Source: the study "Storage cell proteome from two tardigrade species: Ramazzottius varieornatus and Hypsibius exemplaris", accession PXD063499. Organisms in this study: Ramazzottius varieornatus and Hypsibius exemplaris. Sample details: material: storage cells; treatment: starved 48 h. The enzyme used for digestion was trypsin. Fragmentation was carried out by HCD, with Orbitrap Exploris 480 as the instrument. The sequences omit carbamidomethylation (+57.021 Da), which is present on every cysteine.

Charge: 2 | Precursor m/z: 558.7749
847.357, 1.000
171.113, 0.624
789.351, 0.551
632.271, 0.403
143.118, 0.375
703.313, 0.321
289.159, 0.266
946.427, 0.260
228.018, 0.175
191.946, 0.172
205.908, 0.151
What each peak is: y2 289.159, y6 632.271, y7 703.313, y9 847.357, y10 946.427, b2 171.113, a2 143.118
Potential peptides:
1. VAVGSAGGNDNR [90%]
Modified residues: none | Calculated monoisotopic mass: 1115.5319 Da | Matched intensity: 76% | Cleavages seen: 5 of 11 | Taxon: Hypsibius exemplaris | Measured neutral mass: 1115.535 Da | Order not shown by the fragments: V1-A2, G4-S5, G7-D10, N11-R12